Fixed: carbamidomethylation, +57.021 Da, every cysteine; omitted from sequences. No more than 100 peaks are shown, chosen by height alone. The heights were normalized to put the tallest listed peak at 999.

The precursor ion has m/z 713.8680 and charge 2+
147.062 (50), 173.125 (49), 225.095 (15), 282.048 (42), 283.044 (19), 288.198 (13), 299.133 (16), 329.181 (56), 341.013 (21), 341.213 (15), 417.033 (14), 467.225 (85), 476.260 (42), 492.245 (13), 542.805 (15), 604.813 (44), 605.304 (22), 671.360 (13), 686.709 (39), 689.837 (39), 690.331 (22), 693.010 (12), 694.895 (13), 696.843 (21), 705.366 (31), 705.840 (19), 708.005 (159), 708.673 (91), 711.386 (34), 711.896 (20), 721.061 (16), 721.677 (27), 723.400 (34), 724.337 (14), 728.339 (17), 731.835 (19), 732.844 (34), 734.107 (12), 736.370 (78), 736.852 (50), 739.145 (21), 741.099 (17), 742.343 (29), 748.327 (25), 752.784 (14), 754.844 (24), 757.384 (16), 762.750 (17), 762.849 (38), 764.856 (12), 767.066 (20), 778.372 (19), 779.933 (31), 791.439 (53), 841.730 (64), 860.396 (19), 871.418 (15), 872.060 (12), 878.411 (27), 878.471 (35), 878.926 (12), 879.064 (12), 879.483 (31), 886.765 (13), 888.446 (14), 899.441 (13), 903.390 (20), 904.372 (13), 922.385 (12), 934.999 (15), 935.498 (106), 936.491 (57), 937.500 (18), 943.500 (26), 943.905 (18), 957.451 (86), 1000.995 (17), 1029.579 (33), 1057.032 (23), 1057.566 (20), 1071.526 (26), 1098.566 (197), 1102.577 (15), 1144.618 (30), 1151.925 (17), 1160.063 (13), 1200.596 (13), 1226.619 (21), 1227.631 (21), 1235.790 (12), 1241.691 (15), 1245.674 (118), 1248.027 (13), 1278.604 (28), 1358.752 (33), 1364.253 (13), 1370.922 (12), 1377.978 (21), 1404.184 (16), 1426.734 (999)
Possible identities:
- SLQYGSGIFEGIR	0.70
Neutral mass: 1425.721 Da
Fragment matches:
* 288.198 = y2
* 791.439 = y7
* 878.471 = y8
* 935.498 = y9
* 1098.566 = y10
* 1226.619 = y11
* 329.181 = b3
* 492.245 = b4
* 604.813 = y11-H2O^2
* 605.304 = y11-NH3^2
* 173.125 = a2
* 705.366 = p-NH3^2
* 1426.734 = p
* 1227.631 = y11 isotope

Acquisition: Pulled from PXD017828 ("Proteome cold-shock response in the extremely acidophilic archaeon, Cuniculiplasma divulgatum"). The analysed material came from Cuniculiplasma divulgatum. Sample conditions: strain: S5 (JCM 30642T); material: cells; medium: modified DSMZ medium 88. Proteins were digested with trypsin.